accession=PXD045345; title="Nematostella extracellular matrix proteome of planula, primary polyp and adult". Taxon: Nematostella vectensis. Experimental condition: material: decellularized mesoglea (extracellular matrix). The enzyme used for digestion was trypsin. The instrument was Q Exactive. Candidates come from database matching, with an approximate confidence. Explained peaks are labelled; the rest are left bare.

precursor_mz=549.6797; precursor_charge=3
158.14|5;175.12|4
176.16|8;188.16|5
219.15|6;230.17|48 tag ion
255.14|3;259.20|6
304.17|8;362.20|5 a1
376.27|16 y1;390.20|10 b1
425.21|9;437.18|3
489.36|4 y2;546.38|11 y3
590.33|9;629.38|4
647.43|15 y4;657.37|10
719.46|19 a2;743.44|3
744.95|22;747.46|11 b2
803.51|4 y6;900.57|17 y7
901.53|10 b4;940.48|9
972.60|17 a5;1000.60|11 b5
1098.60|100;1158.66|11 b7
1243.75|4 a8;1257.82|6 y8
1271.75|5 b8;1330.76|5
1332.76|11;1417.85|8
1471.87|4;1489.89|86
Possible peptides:
#1 [TMT6plex]-C[Carbamidomethyl]K[TMT6plex]PGVTGIK[TMT6plex] 0.99
Molecular formula: C65[13C]12H134N15[15N]3O18S; Matched intensity: 40%; Cleavages seen: 8 of 8; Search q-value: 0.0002; Protein: Laminin subunit gamma-1 (NEMVEDRAFT_v1g119462, A7SIF3); Residues: 400-408; Species: Nematostella vectensis